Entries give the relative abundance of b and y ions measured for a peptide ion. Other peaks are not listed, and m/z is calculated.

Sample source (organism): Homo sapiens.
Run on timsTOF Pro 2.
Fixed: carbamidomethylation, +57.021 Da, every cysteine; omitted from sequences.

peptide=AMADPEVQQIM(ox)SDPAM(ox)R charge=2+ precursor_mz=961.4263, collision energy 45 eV
274.122	503	b3
389.149	368	b4
486.202	719	b5
490.244	735	y4
605.271	583	y5
615.244	320	b6
692.303	839	y6
714.313	999	b7
839.339	616	y7
842.371	551	b8
952.423	559	y8
1080.481	280	y9
1083.514	703	b10
1208.540	288	y10
1230.549	88	b11
1307.608	464	y11
1432.608	176	b13
1436.651	72	y12
1533.704	256	y13

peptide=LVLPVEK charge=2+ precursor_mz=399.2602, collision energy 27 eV
276.155	342	y2
375.224	671	y3
472.277	657	y4
585.361	999	y5
684.429	363	y6

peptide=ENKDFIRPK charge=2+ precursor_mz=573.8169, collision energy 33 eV
400.267	707	y3
513.351	364	y4
660.419	512	y5
775.446	999	y6
903.541	261	y7

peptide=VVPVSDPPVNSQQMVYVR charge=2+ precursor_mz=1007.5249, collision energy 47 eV
482.297	558	b5
597.324	882	b6
667.360	739	y5
694.377	765	b7
890.498	999	b9
1010.509	298	y8
1124.552	532	y9
1219.632	441	b12
1320.673	753	y11
1417.726	545	y12
1619.785	661	y14

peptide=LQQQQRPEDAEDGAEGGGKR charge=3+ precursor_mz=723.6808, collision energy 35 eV
242.150	803	b2
597.797	480	b10^2
603.321	333	y6
772.358	833	y15^2
782.427	598	b6
783.861	823	b14^2
846.406	666	y9
900.417	999	y17^2
964.446	754	y18^2
975.449	313	y10
1438.656	637	b12

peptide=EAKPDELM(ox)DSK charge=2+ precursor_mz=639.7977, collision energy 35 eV
234.145	366	y2
329.182	668	b3
496.207	668	y4
541.262	415	b5
670.304	162	b6
738.334	471	y6
783.388	359	b7
853.361	366	y7
930.424	556	b8
950.414	999	y8
1045.451	310	b9
1078.509	359	y9

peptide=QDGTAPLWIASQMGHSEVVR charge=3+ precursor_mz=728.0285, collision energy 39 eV
301.114	809	b3
402.162	577	b4
457.729	500	y8^2
565.275	999	y10^2
570.252	359	b6
600.793	591	y11^2
657.335	492	y12^2
750.375	408	y13^2
783.411	141	y7
855.443	345	y15^2
914.451	711	y8
1004.483	155	b19^2
1042.510	380	y9
1129.542	338	y10
1200.579	535	y11

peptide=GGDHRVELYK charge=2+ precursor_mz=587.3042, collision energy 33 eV
310.176	749	y2
367.136	792	b4
423.260	655	y3
523.237	568	b5
552.303	758	y4
622.306	999	b6
651.371	482	y5
751.348	560	b7
807.472	448	y6
864.432	525	b8
944.531	680	y7
1027.496	620	b9